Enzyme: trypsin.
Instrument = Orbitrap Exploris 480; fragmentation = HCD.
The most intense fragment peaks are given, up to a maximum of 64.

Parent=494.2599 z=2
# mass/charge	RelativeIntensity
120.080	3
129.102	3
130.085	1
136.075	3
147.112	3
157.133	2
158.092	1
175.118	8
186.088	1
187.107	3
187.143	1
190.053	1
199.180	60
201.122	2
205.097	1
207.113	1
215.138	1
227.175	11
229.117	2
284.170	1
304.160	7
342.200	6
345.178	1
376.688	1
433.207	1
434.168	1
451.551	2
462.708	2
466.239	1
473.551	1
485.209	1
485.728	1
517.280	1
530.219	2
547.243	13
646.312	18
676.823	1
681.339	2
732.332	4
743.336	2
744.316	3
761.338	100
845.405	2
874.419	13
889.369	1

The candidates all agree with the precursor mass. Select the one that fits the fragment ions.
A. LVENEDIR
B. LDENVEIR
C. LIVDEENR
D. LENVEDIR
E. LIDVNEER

Choose E, LIDVNEER. Matched b and y fragment ions: 4 for A, 3 for B, 5 for C, 2 for D and 9 for E.

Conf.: almost certain
Annotated peaks:
m/z 158.092: y1-17
m/z 175.118: y1
m/z 199.180: a2
m/z 201.122: internal ID-28
m/z 227.175: b2
m/z 229.117: internal ID
m/z 304.160: y2
m/z 342.200: b3
m/z 433.207: y3
m/z 530.219: y4-17
m/z 547.243: y4
m/z 646.312: y5
m/z 743.336: y6-18
m/z 744.316: y6-17
m/z 761.338: y6
m/z 874.419: y7